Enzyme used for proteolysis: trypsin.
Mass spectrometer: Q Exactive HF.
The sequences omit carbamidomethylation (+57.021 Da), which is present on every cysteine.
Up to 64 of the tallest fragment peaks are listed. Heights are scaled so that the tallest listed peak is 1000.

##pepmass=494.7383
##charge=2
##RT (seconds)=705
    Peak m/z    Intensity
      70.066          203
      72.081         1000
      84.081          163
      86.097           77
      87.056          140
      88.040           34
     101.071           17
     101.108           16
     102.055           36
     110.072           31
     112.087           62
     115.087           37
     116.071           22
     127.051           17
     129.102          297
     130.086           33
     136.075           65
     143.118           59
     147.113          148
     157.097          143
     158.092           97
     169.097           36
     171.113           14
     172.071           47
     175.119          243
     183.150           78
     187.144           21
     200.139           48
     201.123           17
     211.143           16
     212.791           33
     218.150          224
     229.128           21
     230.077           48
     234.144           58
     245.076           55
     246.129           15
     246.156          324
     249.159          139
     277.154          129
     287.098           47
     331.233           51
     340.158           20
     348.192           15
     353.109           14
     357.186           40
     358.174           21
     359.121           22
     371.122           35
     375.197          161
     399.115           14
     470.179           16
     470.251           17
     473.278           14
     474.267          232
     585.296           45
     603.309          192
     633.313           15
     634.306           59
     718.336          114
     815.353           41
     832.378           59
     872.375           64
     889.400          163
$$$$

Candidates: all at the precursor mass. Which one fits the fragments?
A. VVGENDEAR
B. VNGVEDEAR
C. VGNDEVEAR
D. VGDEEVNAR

VGNDEVEAR, labeled C.

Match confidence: secure
Peak labels: 175.119 = y_1, 246.156 = y_2, 375.197 = y_3, 474.267 = y_4, 603.309 = y_5, 718.336 = y_6, 832.378 = y_7, 889.400 = y_8, 157.097 = b_2, 158.092 = y_1-NH3, 229.128 = y_2-NH3, 357.186 = y_3-H2O, 358.174 = y_3-NH3, 585.296 = y_5-H2O, 815.353 = y_7-NH3, 872.375 = y_8-NH3, 129.102 = a_2, 172.071 = internal-GN, 230.077 = internal-ND, 245.076 = internal-DE, 287.098 = internal-GND, 359.121 = internal-NDE, 72.081 = immonium V, 87.056 = immonium N, 88.040 = immonium D, 102.055 = immonium E, 112.087 = immonium R-NH3